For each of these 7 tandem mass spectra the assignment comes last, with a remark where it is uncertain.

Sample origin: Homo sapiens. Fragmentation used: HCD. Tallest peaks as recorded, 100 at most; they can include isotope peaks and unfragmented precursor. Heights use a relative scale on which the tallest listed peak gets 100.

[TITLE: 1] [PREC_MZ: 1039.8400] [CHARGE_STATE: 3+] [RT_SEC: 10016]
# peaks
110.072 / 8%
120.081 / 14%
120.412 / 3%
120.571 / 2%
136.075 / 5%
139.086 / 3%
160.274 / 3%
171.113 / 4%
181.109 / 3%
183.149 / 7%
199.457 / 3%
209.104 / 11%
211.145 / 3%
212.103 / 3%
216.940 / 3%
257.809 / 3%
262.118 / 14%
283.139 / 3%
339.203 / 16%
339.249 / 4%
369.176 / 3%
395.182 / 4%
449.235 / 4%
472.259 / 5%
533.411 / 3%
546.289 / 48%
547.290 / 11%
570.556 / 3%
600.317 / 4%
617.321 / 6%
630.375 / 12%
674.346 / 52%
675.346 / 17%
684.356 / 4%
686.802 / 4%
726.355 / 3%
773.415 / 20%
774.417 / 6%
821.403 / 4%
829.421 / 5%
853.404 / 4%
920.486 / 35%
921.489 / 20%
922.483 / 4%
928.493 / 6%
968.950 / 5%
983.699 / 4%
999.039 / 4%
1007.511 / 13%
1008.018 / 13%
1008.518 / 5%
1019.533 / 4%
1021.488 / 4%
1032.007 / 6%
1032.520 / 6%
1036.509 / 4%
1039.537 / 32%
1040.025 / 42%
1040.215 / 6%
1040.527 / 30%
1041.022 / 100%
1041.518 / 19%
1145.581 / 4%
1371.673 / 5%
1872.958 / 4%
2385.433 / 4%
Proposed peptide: FNPIQTQVFNTVYNSDDNVFVGAPTGSGK with an M+1 precursor (0.85)
Chemical formula: C139H206N36O46
Taxon: Homo sapiens
Order not fixed by the main ion series: F1-N2, P3-I4, T6-Q7, N10-V19, T25-K29
Ions assigned: y5 (449.235), y6 +P (546.289), y7 +A (617.321), y8 +G (674.346), y9 +V (773.415), y10 +F (920.486), y20²⁺ (1021.488), b2 +FN (262.118), b4 +PI (472.259), b5 +Q (600.317), b7 +TQ (829.421), b8 +V (928.493), int. PI-CO (183.149), int. PI (211.145), int. NP (212.103), int. PIQ (339.203), imm(F) (120.081), imm(Y) (136.075), y6 iso1 (547.290), y8 iso1 (675.346), y9 iso1 (774.417), y10 iso1 (921.489)

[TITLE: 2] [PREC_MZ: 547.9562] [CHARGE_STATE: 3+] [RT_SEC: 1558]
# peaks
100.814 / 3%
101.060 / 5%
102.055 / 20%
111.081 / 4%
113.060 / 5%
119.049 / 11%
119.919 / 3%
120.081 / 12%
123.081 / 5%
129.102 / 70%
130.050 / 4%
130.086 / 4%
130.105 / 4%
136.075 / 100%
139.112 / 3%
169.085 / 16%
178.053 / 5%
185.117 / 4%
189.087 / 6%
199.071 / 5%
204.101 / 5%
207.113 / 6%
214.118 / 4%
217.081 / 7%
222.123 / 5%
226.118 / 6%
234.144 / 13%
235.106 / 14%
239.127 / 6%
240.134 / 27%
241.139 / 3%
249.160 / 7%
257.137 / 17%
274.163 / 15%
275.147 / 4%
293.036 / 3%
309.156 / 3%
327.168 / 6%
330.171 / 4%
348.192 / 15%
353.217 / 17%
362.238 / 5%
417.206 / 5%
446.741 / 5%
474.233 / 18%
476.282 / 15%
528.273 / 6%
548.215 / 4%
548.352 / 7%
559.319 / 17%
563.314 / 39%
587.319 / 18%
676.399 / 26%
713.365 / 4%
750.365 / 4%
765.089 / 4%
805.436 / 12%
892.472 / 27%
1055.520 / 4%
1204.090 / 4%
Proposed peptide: [Gln->pyro-Glu]-QKSFLYSELSNKSK (0.99)
Chemical formula: C74H116N18O24
Taxon: Homo sapiens
Order not fixed by the main ion series: Q1-K2, S13-K14
Ions assigned: y2 +SK (234.144), y3 +K (362.238), y4 +N (476.282), y5 +S (563.314), y6 +L (676.399), y7 +E (805.436), y8 +S (892.472), y8²⁺ (446.741), y9 +Y (1055.520), y9²⁺ (528.273), b2 +[Gln->pyro-Glu]-QK (240.134), b3 +S (327.168), b4 +F (474.233), b5 +L (587.319), y1-H2O (129.102), y1-NH3 (130.086), b2-H2O (222.123), b3-H2O (309.156), a5 (559.319), int. SE-CO (189.087), int. SE-H2O (199.071), int. SF-CO (207.113), int. SE (217.081), int. SF (235.106), int. SFL (348.192), int. SNKS (417.206), imm(E) (102.055), imm(F) (120.081), imm(Y) (136.075), y1-H2O iso1 (130.105), b2 iso1 (241.139)

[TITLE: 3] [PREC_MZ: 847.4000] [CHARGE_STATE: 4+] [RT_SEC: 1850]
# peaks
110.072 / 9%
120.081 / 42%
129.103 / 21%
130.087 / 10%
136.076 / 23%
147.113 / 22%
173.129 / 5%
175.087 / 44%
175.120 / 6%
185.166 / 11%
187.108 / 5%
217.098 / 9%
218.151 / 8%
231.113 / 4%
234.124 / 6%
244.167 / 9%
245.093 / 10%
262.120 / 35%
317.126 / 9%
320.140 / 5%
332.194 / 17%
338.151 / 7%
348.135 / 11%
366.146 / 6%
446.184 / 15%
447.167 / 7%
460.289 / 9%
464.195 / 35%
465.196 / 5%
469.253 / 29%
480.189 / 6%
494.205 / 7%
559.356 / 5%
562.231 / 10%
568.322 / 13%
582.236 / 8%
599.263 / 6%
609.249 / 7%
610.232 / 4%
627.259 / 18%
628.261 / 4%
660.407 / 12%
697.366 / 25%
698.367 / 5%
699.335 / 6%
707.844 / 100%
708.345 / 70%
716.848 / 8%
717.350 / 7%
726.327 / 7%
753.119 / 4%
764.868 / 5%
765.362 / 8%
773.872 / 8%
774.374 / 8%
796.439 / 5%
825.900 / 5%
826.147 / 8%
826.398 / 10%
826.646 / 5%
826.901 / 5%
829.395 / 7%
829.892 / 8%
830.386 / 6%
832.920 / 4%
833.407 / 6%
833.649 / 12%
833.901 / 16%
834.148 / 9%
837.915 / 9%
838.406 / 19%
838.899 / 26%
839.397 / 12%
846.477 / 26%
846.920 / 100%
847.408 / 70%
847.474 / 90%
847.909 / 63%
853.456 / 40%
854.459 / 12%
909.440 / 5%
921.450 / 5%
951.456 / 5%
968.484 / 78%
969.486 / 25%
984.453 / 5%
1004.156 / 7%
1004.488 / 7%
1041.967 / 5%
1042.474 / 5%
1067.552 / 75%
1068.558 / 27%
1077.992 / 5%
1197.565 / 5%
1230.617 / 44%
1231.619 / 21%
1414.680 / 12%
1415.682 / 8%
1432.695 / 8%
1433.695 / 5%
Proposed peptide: TC[Carbamidomethyl]VVVDVSHEDPEVQ[Deamidated]FKWYVDGVEVHNAK (0.55) or TC[Carbamidomethyl]VVVDVSHEDPEVQFKWYVDGVEVHNAK with an M+1 precursor (0.35)
A deamidated peptide is hard to tell from a heavier isotope of the unmodified one.
Taxon: Homo sapiens
Ions assigned (first sequence): y1 +K (147.113), y2 +A (218.151), y3 +N (332.194), y4 +H (469.253), y5 +V (568.322), y6 +E (697.366), y7 +V (796.439), y8 +G (853.456), y9 +D (968.484), y10 +V (1067.552), y11 +Y (1230.617), y24²⁺ (1414.680), y1-H2O (129.103), y1-NH3 (130.087), y9-NH3 (951.456), y14-NH3²⁺ (837.915), prec⁴⁺ (847.408), imm(H) (110.072), imm(F) (120.081), imm(Y) (136.076), y6 iso1 (698.367), y8 iso1 (854.459), y9 iso1 (969.486), y10 iso1 (1068.558), y11 iso1 (1231.619)

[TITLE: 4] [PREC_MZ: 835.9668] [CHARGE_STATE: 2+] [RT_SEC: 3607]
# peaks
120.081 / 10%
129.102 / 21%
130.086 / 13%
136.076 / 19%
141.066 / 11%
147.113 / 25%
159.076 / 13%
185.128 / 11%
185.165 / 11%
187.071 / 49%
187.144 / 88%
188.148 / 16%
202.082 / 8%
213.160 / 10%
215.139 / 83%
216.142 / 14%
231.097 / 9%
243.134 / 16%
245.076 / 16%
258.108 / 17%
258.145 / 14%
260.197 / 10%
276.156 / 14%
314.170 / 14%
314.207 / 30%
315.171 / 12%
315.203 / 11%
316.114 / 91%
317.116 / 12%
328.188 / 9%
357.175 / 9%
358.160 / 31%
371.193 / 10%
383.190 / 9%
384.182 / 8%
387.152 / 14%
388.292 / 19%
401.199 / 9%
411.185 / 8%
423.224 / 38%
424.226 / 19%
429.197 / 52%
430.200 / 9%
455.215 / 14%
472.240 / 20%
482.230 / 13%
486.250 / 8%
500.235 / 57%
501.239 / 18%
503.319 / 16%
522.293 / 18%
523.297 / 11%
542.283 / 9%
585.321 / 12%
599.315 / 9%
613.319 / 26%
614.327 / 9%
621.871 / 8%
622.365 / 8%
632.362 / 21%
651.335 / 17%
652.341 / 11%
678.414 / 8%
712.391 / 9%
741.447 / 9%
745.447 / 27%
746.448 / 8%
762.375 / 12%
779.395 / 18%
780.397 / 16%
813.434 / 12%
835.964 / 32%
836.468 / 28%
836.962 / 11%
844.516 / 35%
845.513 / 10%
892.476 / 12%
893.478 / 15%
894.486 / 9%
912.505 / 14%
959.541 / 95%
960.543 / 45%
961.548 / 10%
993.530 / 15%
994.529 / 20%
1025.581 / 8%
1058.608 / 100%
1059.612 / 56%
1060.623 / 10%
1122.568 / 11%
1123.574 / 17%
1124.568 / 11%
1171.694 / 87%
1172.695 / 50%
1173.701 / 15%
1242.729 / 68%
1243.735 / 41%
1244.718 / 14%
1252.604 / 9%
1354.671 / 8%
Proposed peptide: ADELALVDVIEDKLK (0.50) or ADELALVDVLEDKLK (0.50)
The sequence fits with Ile and with Leu.
Ions assigned (first sequence): y1 +K (147.113), y2 +L (260.197), y3 +K (388.292), y4 +D (503.319), y5 +E (632.362), y6 +I (745.447), y7 +V (844.516), y8 +D (959.541), y9 +V (1058.608), y10 +L (1171.694), y11 +A (1242.729), y11²⁺ (621.871), y12²⁺ +L (678.414), b2 +AD (187.071), b3 +E (316.114), b4 +L (429.197), b5 +A (500.235), b6 +L (613.319), b7 +V (712.391), y1-H2O (129.102), y1-NH3 (130.086), b4-H2O (411.185), b5-H2O (482.230), a2 (159.076), a5 (472.240), a6 (585.321), prec²⁺ (835.964), int. LA (185.128), int. LV-CO (185.165), int. LV (213.160), int. EL-CO (215.139), int. EL (243.134), int. DE (245.076), int. ELA (314.170), int. LVD (328.188), int. DEL (358.160), int. EL-CO iso1 (216.142), b3 iso1 (317.116), b4 iso1 (430.200), b5 iso1 (501.239), b6 iso1 (614.327), y6 iso1 (746.448), prec²⁺ iso1 (836.468), y7 iso1 (845.513), y8 iso1 (960.543), y8 iso2 (961.548), y9 iso1 (1059.612), y9 iso2 (1060.623), y10 iso1 (1172.695), y10 iso2 (1173.701), y11 iso1 (1243.735)

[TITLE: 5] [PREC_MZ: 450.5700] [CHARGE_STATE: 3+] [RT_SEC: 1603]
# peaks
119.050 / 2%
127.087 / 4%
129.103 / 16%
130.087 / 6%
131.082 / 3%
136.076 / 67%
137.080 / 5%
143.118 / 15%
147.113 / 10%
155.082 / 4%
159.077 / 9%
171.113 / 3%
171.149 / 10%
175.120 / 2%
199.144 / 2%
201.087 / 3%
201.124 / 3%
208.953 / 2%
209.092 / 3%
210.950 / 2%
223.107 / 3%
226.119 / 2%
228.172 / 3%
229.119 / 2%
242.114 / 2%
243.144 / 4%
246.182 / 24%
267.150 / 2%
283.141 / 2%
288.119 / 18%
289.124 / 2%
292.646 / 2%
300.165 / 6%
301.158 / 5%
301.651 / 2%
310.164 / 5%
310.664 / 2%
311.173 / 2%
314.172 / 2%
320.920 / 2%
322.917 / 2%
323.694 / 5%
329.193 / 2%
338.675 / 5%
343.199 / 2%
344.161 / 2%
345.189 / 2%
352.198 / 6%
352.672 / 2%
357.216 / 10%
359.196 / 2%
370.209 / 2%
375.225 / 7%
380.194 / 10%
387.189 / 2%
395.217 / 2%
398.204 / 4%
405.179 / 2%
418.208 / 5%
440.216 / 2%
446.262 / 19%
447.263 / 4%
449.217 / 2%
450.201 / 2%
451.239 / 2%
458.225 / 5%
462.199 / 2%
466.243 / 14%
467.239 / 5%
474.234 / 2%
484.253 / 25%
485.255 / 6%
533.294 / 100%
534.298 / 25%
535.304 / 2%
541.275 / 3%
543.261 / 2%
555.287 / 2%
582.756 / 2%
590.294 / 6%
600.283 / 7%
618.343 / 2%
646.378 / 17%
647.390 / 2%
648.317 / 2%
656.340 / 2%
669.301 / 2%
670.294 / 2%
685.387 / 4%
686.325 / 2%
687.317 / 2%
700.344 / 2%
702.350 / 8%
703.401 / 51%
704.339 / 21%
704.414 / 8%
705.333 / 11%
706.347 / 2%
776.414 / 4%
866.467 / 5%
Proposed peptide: NKGPSYGLSAEVK (0.90)
Chemical formula: C59H96N16O20
Order not fixed by the main ion series: P4-S5
Ions assigned: y1 +K (147.113), y2 +V (246.182), y3 +E (375.225), y4 +A (446.262), y5 +S (533.294), y5²⁺ (267.150), y6 +L (646.378), y6²⁺ (323.694), y7 +G (703.401), y8 +Y (866.467), y12²⁺ (618.343), b2 +NK (243.144), b3 +G (300.165), b5 +PS (484.253), b7 +YG (704.339), b7²⁺ (352.672), y1-H2O (129.103), y1-NH3 (130.087), y2-H2O (228.172), y3-H2O (357.216), y7-H2O (685.387), y7-H2O²⁺ (343.199), b2-NH3 (226.119), b3-NH3 (283.141), b4-NH3 (380.194), b5-H2O (466.243), b7-H2O (686.325), b7-NH3 (687.317), b7-NH3²⁺ (344.161), int. GP-CO (127.087), int. SA-CO (131.082), int. GL-CO (143.118), int. GP (155.082), int. SA (159.077), int. GL (171.113), int. AE (201.087), int. LS (201.124), int. EV (229.119), int. GPS (242.114), int. SAE (288.119), int. KGPS (370.209), int. SAEV (387.189), int. GPSY (405.179), imm(Y) (136.076), imm(Y) iso1 (137.080), int. SAE iso1 (289.124), y4 iso1 (447.263), b5 iso1 (485.255), y5 iso1 (534.298), y5 iso2 (535.304)

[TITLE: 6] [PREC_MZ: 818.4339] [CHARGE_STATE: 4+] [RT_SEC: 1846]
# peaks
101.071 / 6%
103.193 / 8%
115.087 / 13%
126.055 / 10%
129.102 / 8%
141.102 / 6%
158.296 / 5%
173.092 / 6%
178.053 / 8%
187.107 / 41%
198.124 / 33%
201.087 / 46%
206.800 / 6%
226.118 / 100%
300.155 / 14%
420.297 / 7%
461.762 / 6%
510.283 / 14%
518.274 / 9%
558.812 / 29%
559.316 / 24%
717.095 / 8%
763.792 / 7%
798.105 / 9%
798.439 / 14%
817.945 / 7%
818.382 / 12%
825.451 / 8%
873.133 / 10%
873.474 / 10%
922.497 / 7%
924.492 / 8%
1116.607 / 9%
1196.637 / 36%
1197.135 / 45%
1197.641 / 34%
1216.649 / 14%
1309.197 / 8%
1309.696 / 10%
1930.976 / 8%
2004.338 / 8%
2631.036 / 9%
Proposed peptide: AEVEPQPQPEPTPVREEIKPPPPPLPPHPA (0.90)
Chemical formula: C150H232N38O44
Taxon: Homo sapiens
Order not fixed by the main ion series: A1-E2, E4-Q6, P7-Q8, P9-K19, P23-L25, P26-H28, P29-A30
Ions assigned: y2 +PA (187.107), y5 +PPH (518.274), y8 +PPL (825.451), y9 +P (922.497), y9²⁺ (461.762), y10²⁺ +P (510.283), y11 +P (1116.607), y11²⁺ (558.812), y22²⁺ (1196.637), y22³⁺ (798.105), y24²⁺ +PQ (1309.197), y24³⁺ (873.133), b2 +AE (201.087), b3 +V (300.155), a2 (173.092), int. PQ-CO (198.124), int. PQ (226.118), imm(Q) (101.071), y11²⁺ iso1 (559.316), y22³⁺ iso1 (798.439), y24³⁺ iso1 (873.474), y22²⁺ iso1 (1197.135), y22²⁺ iso2 (1197.641), y24²⁺ iso1 (1309.696)

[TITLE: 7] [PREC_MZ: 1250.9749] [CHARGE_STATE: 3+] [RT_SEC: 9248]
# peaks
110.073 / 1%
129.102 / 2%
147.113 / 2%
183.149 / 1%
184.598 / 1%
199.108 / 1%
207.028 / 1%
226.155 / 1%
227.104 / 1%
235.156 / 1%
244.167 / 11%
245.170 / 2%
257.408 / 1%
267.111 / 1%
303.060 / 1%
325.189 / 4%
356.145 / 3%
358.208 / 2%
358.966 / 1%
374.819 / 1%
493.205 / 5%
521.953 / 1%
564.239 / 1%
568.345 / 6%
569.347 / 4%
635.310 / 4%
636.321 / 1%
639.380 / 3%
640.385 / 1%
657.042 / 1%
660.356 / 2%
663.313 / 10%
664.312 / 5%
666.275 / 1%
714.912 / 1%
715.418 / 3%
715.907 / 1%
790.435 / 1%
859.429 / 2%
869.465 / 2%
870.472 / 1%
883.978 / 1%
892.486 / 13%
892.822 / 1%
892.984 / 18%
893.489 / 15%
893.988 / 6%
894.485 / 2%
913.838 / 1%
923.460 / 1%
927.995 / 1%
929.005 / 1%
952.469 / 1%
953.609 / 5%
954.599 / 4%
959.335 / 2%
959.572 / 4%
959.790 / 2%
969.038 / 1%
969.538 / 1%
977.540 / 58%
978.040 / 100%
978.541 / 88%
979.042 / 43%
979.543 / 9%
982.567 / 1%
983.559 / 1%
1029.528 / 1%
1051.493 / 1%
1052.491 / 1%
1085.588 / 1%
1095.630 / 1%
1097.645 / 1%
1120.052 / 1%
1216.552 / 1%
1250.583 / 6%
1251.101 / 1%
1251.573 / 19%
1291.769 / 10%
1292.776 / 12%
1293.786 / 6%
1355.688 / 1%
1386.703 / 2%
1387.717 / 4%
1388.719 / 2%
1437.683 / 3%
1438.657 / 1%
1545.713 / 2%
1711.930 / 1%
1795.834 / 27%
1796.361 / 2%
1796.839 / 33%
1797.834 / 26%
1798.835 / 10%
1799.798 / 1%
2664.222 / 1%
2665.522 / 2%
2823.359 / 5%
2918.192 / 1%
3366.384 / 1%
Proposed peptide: [Carbamyl]-EKIWHHTFYNELRVAPEEHPVLLTEAPLNPK (0.90)
Chemical formula: C173H260N46O48
Order not fixed by the main ion series: E1-R13, P16-E18, P20-V21, T24-E25, P27-L28
Ions assigned: y1 +K (147.113), y2 +P (244.167), y3 +N (358.208), y5 +PL (568.345), y6 +A (639.380), y8 +TE (869.465), y9 +L (982.567), y10 +L (1095.630), y12 +PV (1291.769), y13²⁺ +H (714.912), y16²⁺ +PEE (892.486), y17²⁺ +A (927.995), y18²⁺ +V (977.540), y1-H2O (129.102), y2-H2O (226.155), y16-NH3²⁺ (883.978), y18-NH3²⁺ (969.038), b3-NH3²⁺ (199.108), int. PLN (325.189), int. PEE (356.145), int. PEEH (493.205), imm(H) (110.073), y2 iso1 (245.170), y5 iso1 (569.347), y6 iso1 (640.385), y8 iso1 (870.472), y16²⁺ iso1 (892.984), y16²⁺ iso2 (893.489), y16²⁺ iso3 (893.988), y18-NH3²⁺ iso1 (969.538), y18²⁺ iso1 (978.040), y18²⁺ iso2 (978.541), y18²⁺ iso3 (979.042), y12 iso1 (1292.776), y12 iso2 (1293.786)